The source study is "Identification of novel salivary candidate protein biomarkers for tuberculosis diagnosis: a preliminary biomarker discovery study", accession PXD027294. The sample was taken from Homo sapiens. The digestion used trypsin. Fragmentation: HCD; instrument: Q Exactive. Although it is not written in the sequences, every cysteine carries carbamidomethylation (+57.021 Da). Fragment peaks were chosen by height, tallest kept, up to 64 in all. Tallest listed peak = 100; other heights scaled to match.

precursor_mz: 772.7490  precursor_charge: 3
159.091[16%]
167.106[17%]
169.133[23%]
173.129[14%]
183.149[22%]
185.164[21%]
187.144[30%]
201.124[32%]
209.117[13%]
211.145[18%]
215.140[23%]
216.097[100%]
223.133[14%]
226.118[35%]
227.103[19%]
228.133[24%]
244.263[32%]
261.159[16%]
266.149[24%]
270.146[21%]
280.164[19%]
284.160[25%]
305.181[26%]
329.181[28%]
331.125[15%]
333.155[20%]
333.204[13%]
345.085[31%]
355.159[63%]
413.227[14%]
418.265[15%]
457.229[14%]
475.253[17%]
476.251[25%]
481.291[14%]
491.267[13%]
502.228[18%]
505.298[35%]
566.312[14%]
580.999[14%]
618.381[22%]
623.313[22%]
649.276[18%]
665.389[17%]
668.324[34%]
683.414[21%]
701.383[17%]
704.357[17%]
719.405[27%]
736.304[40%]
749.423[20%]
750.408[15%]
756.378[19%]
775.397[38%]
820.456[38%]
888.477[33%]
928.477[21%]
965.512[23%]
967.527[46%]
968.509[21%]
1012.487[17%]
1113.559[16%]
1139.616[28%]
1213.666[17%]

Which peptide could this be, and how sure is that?
TNIFFSPVSIATAFAMLSLGTK
Reliability: very high

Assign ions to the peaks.
305.181 is y3 | 418.265 is y4 | 505.298 is y5 | 618.381 is y6 | 749.423 is y7 | 820.456 is y8 | 967.527 is y9 | 1139.616 is y11 | 216.097 is b2 | 329.181 is b3 | 476.251 is b4 | 623.313 is b5 | 201.124 is y4-NH3²⁺ | 266.149 is internal SPV-H2O | 284.160 is internal SPV

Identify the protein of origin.
Alpha-1-antitrypsin (SERPINA1, P01009), residues 72 to 93.

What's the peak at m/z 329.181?
m/z 329.181: b3, the first 3 residues (TNI), charge 1+.